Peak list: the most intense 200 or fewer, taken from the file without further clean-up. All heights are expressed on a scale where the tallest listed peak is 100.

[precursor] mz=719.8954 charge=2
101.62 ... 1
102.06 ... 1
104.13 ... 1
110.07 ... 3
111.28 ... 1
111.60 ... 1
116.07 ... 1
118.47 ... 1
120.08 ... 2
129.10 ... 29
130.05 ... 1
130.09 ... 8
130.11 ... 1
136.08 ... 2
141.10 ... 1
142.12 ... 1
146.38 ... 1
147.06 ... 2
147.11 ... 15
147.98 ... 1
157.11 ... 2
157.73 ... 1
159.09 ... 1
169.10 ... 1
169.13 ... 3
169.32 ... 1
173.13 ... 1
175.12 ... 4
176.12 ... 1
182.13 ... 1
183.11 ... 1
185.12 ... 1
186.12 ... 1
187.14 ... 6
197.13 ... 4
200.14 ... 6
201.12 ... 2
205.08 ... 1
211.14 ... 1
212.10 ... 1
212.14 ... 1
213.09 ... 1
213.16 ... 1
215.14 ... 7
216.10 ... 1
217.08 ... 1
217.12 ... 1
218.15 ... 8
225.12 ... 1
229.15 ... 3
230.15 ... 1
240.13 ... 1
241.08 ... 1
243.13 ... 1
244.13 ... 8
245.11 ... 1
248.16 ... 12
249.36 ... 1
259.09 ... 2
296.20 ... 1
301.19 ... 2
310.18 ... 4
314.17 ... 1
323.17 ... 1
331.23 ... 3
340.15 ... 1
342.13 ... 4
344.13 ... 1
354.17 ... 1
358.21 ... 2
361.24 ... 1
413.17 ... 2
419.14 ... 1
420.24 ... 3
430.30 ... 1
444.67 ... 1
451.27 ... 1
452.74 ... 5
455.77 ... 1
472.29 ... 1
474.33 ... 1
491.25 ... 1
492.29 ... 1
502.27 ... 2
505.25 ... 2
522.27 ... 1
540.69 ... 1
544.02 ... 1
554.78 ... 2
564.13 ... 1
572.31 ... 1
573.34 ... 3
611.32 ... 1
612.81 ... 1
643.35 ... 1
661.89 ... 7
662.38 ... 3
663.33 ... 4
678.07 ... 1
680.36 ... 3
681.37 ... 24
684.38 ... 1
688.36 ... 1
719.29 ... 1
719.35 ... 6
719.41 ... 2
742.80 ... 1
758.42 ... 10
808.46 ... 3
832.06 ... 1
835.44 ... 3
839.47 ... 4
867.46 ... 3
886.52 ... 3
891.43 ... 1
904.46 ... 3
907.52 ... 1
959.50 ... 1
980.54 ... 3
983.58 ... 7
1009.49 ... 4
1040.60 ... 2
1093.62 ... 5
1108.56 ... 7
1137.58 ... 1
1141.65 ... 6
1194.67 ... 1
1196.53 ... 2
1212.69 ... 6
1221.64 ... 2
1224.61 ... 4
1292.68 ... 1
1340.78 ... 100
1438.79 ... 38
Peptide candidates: {"RPGAALDPGC[+71.0371]VIAK": "40%"}
Fragment assignments: 129.10 (y1-H2O) | 130.09 (y1-NH3) | 130.11 (y1-H2O isotope) | 147.11 (y1) | 200.14 (y2-H2O) | 201.12 (y2-NH3) | 218.15 (y2) | 331.23 (y3) | 430.30 (y4) | 505.25 (b10++) | 554.78 (b11++) | 611.32 (b12++) | 681.37 (b7) | 758.42 (y7) | 835.44 (b9) | 1009.49 (b10) | 1108.56 (b11) | 1221.64 (b12) | 1292.68 (b13) | 1438.79 (prec)

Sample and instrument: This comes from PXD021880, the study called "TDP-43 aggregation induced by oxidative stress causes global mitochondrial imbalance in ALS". In terms of species, the sample is from Mus musculus. Cleavage enzyme: trypsin. Data were collected on Q Exactive HF. The software merged each recognised isotope cluster into one peak at charge 1.